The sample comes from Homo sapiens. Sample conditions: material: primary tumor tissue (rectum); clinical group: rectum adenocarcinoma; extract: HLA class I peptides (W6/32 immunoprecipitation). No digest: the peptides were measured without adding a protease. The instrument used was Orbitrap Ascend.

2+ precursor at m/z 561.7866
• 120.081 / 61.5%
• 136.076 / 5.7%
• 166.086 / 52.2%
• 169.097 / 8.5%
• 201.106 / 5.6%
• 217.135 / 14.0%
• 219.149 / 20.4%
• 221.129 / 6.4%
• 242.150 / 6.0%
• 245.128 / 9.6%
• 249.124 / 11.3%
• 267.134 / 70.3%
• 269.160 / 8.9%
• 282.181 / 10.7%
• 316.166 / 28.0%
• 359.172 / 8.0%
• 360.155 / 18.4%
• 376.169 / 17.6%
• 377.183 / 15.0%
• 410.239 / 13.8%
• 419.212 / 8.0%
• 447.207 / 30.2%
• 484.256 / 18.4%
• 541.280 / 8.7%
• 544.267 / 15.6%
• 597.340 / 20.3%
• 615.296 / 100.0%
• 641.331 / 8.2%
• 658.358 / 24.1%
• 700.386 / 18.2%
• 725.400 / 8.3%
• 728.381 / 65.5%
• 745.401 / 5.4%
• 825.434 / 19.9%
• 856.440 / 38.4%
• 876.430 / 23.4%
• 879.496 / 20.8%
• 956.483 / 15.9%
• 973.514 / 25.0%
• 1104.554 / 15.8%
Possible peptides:
  MPFAPAIQTF, probability 99%
Modifications: none
Calculated monoisotopic mass: 1121.5580 Da
Matched intensity: 76%
Bonds covered: 6 of 9
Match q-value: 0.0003
Neutral mass: 1121.559 Da
Order not shown by the fragments: M1-F3, P5-A6
Interpreted peaks: 615.296 (b6); 267.134 (y2); 728.381 (b7); 120.081 (immonium F); 166.086 (y1); 856.440 (b8); 447.207 (b4); 316.166 (internal-PFA); 973.514 (y9-H2O); 658.358 (y6-H2O); 597.340 (internal-PFAPAI); 484.256 (internal-PFAPA); 700.386 (a7); 376.169 (b3); 377.183 (y3-H2O); 217.135 (internal-PF-CO); 410.239 (internal-PAIQ); 249.124 (y2-H2O); 282.181 (internal-PAI); 245.128 (internal-PF); 169.097 (internal-AP); 419.212 (a4); 242.150 (internal-IQ); 201.106 (a2)